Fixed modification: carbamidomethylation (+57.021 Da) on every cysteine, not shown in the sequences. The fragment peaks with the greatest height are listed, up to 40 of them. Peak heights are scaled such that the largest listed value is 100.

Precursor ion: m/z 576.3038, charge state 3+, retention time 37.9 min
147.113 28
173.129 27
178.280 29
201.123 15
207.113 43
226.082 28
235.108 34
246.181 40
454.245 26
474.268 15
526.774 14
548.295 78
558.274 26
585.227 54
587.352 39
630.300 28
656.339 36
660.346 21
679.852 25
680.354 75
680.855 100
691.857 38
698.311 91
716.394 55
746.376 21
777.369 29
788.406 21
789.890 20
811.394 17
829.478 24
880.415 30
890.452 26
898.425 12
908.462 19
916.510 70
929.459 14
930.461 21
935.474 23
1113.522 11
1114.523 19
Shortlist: {"HSSTGDLLSLELQQAK": 0.50, "HSSTGDLLSIELQQAK": 0.50}
Precursor neutral mass: 1725.890 Da
Explained peaks for the first candidate:
* 147.11 = y1
* 201.12 = y2-17
* 474.27 = y4
* 585.23 = b6
* 587.35 = y5
* 698.31 = b7
* 716.39 = y6
* 746.38 = b14-18^2
* 811.39 = b8
* 829.48 = y7
* 880.42 = b9-18
* 898.43 = b9
* 916.51 = y8

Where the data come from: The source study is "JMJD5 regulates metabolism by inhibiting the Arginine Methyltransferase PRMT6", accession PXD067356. Organisms in this study: Homo sapiens and Mus musculus. Sample details: genotype: JMJD5 wild type. Protein digestion was performed with trypsin. Instrument used: Orbitrap Fusion Lumos. Fragmentation used: HCD.